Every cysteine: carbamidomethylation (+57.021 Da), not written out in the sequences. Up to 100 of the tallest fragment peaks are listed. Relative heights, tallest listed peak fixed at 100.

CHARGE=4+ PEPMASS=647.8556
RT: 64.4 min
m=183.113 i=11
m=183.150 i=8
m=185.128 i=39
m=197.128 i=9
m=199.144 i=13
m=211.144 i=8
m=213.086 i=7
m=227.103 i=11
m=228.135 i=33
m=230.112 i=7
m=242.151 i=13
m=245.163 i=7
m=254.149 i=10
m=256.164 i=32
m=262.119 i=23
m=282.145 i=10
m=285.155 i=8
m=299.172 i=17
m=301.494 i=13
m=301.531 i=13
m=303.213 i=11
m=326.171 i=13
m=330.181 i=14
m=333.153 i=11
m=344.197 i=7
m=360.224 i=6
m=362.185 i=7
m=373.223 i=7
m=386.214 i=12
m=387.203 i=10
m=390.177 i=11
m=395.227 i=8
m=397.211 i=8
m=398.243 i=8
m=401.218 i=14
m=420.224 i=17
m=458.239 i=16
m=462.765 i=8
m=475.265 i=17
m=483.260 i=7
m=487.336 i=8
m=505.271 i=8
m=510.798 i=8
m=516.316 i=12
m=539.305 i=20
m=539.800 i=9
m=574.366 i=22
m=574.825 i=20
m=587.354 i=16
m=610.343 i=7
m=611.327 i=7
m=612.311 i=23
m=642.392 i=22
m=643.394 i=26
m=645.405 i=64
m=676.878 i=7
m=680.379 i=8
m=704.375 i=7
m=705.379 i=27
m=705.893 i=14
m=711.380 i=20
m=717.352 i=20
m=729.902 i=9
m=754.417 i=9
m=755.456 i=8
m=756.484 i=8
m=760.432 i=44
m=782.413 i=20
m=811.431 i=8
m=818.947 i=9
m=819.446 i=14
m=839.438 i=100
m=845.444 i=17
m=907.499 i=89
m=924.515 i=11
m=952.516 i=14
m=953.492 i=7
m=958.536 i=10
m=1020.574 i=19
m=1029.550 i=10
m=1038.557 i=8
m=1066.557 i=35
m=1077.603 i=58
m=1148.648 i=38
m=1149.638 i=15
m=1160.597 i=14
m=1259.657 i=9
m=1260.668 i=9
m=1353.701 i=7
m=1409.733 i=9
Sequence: TQRPEVAGLGGLGGFAGLFDASALKR
Estimated confidence: secure, 99%
Modifications: none
Elemental formula: C115H186N34O34
Calculated mass: 2587.3871 Da
Error: +2.4 ppm
Bond coverage: 21 of 25
Protein: Phosphoribosylformylglycinamidine cyclo-ligase (purM, A0ABY6I8B9)
Position in protein: 42-67
Protein's organism: Streptomyces peucetius
Order not shown by the fragments: T1-Q2, G14-F15, A23-L24, K25-R26
Assignments: 303.213 [y2]; 487.336 [y4]; 574.366 [y5]; 645.405 [y6]; 760.432 [y7]; 254.149 [y7+++]; 907.499 [y8]; 1020.574 [y9]; 510.798 [y9++]; 1077.603 [y10]; 539.305 [y10++]; 1148.648 [y11]; 574.825 [y11++]; 676.878 [y13++]; 1409.733 [y14]; 705.379 [y14++]; 818.947 [y17++]; 230.112 [b2]; 386.214 [b3]; 483.260 [b4]; 612.311 [b5]; 711.380 [b6]; 782.413 [b7]; 839.438 [b8]; 420.224 [b8++]; 952.516 [b9]; 505.271 [b10++]; 1066.557 [b11]; 213.086 [b2-NH3]; 754.417 [a7]; 185.128 [internal AL]; 227.103 [internal PE]; 228.135 [internal VAG]; 242.151 [internal AGL]; 262.119 [internal GGF]; 285.155 [internal GLGG]; 299.172 [internal AGLG]; 326.171 [internal PEV]; 333.153 [internal GGFA]; 397.211 [internal PEVA]; 819.446 [y17++ M+1]

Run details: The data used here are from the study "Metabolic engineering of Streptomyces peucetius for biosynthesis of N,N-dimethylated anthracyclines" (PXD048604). The sample under study is from Streptomyces peucetius subsp. caesius. Digestion was done with trypsin. Recorded with HCD fragmentation (instrument: Q Exactive HF).